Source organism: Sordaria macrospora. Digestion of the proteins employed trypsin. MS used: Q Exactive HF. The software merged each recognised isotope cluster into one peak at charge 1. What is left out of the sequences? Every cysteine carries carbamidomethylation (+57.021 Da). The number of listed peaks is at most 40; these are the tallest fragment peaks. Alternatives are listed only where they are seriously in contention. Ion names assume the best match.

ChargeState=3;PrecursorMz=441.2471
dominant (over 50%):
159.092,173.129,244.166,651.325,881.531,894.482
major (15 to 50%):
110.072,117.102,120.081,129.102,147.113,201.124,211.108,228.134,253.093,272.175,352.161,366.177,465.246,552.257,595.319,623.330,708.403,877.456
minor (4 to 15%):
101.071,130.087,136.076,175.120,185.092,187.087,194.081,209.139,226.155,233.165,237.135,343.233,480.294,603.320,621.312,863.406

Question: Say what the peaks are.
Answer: 894.482 = y7, 159.092 = Imm-W, 244.166 = y2, 352.161 = int DHV, 877.456 = y7-NH3, 708.403 = y6, 465.246 = int IDHV, 595.319 = y5, 228.134 = b2, 129.102 = y1-H2O, 211.108 = b2-NH3, 366.177 = int IDH, 110.072 = Imm-H, 147.113 = y1, 552.257 = int WIDH, 226.155 = y2-H2O, 130.087 = y1-NH3, 480.294 = y4, 603.320 = y10-NH3++, 101.071 = Imm-Q, 343.233 = y3

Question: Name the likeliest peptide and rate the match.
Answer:
#1 VQTVWIDHVPK, probability 0.99

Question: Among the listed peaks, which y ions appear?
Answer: y1, y2, y3, y4, y5, y6 and y7.